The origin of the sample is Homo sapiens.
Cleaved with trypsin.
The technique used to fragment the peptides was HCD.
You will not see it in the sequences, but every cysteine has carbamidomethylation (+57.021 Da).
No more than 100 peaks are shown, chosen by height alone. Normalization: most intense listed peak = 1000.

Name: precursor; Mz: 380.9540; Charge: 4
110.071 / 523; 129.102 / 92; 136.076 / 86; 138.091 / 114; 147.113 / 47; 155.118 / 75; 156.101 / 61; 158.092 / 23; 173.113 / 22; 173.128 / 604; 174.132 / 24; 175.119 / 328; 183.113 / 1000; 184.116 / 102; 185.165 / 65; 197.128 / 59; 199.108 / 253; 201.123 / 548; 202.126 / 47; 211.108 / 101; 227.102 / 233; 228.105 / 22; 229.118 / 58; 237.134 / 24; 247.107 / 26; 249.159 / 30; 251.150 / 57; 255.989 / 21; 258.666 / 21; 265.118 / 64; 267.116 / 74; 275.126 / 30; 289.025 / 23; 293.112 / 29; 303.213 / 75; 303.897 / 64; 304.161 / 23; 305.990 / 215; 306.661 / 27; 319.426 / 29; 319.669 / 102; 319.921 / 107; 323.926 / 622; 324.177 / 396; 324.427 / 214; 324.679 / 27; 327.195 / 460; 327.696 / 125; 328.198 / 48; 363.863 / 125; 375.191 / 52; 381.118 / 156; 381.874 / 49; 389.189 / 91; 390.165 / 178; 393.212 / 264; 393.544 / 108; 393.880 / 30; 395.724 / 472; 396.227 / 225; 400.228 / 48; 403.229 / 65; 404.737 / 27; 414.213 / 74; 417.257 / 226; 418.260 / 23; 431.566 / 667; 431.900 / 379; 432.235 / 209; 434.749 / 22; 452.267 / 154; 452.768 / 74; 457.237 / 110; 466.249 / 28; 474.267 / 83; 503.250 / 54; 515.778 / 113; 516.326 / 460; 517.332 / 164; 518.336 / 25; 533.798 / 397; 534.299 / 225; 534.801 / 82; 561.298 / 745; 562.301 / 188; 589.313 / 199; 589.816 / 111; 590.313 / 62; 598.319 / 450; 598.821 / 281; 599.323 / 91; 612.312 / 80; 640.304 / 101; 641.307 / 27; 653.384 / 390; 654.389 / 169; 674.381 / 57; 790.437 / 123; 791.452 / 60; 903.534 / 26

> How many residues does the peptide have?
12 residues.

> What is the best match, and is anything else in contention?
EVPEYLHHVNKR
Confidence: confident

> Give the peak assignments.
431.57: y(10)^3 | 323.93: y(10)^4 | 201.12: a(2) | 110.07: Imm-H | 395.72: y(6)^2 | 327.20: y(5)^2 | 516.33: y(4) | 598.32: y(9)^2 | 533.80: y(8)^2 | 324.18: y(10)^4 M+1 | 653.38: y(5) | 431.90: y(10)^3 M+1 | 175.12: y(1) | 598.82: y(9)^2 M+1 | 199.11: int. PE-28 | 227.10: int. PE | 417.26: y(3) | 396.23: y(6)^2 M+1 | 534.30: y(8)^2 M+1 | 324.43: y(10)^4 M+2 | 432.24: y(10)^3 M+2 | 589.31: y(9)-18^2 | 390.17: int. PEY | 654.39: y(5) M+1 | 517.33: y(4) M+1 | 452.27: y(7)^2 | 327.70: y(5)^2 M+1 | 790.44: y(6) | 589.82: y(9)-18^2 M+1 | 640.30: int. PEYLH | 211.11: b(2)-18 | 599.32: y(9)^2 M+2 | 136.08: Imm-Y | 534.80: y(8)^2 M+2 | 303.21: y(2) | 452.77: y(7)^2 M+1 | 414.21: int. YLH | 265.12: int. EY-28 | 590.31: y(9)-18^2 M+2 | 197.13: int. VP | 229.12: b(2) | 251.15: int. LH | 503.25: int. PEYL | 400.23: y(3)-17 | 328.20: y(5)^2 M+2 | 202.13: a(2) M+1 | 275.13: int. HH | 293.11: int. EY | 641.31: int. PEYLH M+1 | 324.68: y(10)^4 M+3 | 903.53: y(7) | 518.34: y(4) M+2 | 237.13: int. HV | 418.26: y(3) M+1 | 158.09: y(1)-17 | 228.11: int. PE M+1 | 258.67: y(4)^2